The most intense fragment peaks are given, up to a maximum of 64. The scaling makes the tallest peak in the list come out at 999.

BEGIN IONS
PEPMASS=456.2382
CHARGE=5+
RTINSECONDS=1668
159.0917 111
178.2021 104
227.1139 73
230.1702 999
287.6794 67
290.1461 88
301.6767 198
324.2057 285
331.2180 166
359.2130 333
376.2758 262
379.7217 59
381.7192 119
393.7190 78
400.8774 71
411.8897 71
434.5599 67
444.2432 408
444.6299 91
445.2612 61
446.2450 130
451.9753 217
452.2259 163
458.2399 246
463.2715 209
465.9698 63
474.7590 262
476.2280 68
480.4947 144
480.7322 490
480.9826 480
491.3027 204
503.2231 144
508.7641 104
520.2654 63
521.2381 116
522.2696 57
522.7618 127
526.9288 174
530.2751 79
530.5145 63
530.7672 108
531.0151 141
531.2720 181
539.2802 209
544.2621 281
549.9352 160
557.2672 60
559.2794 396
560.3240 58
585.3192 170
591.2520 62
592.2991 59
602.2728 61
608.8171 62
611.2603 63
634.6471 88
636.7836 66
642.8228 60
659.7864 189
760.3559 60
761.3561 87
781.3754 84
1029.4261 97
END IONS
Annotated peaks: {"159.0917": "imm(W)", "230.1702": "whole tag", "301.6767": "b3^2", "324.2057": "y3^2", "331.2180": "a1", "359.2130": "b1", "376.2758": "y1", "381.7192": "y4^2", "393.7190": "b5^2", "400.8774": "b8^3", "411.8897": "y7^3", "446.2450": "b2", "458.2399": "b6^2", "474.7590": "y5^2", "491.3027": "y2", "522.7618": "b7^2", "526.9288": "y10^3", "530.2751": "y6-H2O^2", "530.7672": "y6-NH3^2", "539.2802": "y6^2", "544.2621": "b11^3", "559.2794": "y11^3", "585.3192": "b3-NH3", "592.2991": "b8-NH3^2", "608.8171": "y7-NH3^2", "781.3754": "y10-NH3^2"}
Proposed peptides:
#1 (+229.16)-ESRPSEEREWDRDK(+229.16) (prob. 99%)
Modifications: a TMT 6/10/11-plex tag on the N-terminus and a TMT 6/10/11-plex tag on K14
Chemical formula: C90[13C]8H155N27[15N]2O33
Precursor error: -0.2 ppm
Matched intensity: 52%
Bond coverage: 13 of 13
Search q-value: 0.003

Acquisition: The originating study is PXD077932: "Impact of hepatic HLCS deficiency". Species of origin: Mus musculus. Study of how liver-specific loss of the biotin ligase Hlcs, which removes all biotin-dependent carboxylation, changes the liver proteome. Livers of 24 h fasted Hlcs floxed mice injected with eGFP (control) or iCre virus were pooled in one TMT 10-plex set and fractionated into 24 fractions. Conditions of this sample: run type: fraction series; material: liver; genotype: Hlcs floxed; time: 24 h fasted; tmt mix: eGFP-injected control and iCre-injected Hlcs liver knockout; fraction: 8. Protease for the digest: trypsin. Measured on Orbitrap Fusion Lumos (HCD).